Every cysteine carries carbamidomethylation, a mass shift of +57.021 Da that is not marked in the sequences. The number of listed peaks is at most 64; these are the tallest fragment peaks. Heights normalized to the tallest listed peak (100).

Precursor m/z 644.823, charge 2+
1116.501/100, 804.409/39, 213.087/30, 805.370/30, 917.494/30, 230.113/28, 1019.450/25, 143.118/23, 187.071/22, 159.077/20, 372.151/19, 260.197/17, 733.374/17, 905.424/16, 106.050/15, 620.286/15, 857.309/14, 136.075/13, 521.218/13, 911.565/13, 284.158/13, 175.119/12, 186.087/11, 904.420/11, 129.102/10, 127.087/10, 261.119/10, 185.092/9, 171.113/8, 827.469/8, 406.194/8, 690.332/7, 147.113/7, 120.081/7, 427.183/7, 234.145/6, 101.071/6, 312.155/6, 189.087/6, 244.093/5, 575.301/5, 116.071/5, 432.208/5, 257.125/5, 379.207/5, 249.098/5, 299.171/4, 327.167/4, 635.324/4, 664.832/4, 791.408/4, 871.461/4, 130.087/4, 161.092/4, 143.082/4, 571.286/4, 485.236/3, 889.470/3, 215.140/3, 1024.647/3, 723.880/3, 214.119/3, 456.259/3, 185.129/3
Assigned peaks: y1 at 147.113, y2 at 234.145, y4 at 406.194, y5 at 521.218, y6 at 620.286, y7 at 733.374, y8 at 804.409, y9 at 917.494, b2 at 187.071, b3 at 244.093, b4 at 372.151, b5 at 485.236, y1-H2O at 129.102, y1-NH3 at 130.087, a2 at 159.077, internal-AGQ at 257.125, internal-GQI at 299.171, imm Q at 101.071
Proposed peptide: DAGQIALVDGDSK
Chance of being right: 99%
Lower-ranked matches: none
Formula: C53H89N15O22 | Monoisotopic mass: 1287.6307 Da | Bonds covered: 10 of 12 | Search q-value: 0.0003 | Source protein: Nitrite reductase (nirS, P24474) | Location: 182-194 | Organism: Pseudomonas aeruginosa | Stretches of unproven order: D1-A2, G10-D11

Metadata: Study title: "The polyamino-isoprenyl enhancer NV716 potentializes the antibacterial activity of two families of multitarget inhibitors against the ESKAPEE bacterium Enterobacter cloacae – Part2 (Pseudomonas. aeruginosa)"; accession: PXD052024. The sample comes from Pseudomonas aeruginosa BWHPSA046. Sample conditions: strain: PAO1; material: total cell lysate; extract: streptavidin enrichment of desthiobiotin-clicked proteins. enzyme=trypsin. Instrument = Q Exactive Plus. Fragment peaks have been charge-reduced to 1+ wherever their charge could be determined.